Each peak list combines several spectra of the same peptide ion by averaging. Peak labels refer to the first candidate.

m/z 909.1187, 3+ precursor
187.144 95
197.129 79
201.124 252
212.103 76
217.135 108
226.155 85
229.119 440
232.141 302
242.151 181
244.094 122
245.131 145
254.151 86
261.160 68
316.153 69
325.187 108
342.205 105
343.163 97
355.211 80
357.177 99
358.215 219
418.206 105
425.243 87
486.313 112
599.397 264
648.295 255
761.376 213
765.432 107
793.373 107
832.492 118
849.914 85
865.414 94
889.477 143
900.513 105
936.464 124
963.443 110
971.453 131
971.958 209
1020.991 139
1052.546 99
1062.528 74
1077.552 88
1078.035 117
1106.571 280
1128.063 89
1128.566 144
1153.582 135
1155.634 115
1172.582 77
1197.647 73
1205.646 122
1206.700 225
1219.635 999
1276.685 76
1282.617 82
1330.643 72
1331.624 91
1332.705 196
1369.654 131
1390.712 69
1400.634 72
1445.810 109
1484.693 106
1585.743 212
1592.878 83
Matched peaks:
229.119: b2
232.141: y2
648.295: y6
201.124: a2
761.376: y7
1585.743: y14
971.958: y17 2+
1128.566: y20 2+
889.477: y8
1153.582: y10
1369.654: y12
244.094: internal ADG
1078.035: y19 2+
963.443: y17-NH3 2+
793.373: y14 2+
1484.693: y13
418.206: y4
342.205: b3
1052.546: y9
849.914: y15 2+
1282.617: y11
Top hit: VELQTLVN(deam)EITDSETYKITEADGR
Match confidence: 95%
Formula: C116H189N29O46
Monoisotopic mass: 2724.3342 Da
Bonds covered: 17 of 23
Species: Escherichia coli
Order not shown by the fragments: V1-E2, L6-V7, N8-E9, T19-E20, A21-D22, G23-R24

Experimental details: This one is from Escherichia coli. Fragmentation method: HCD.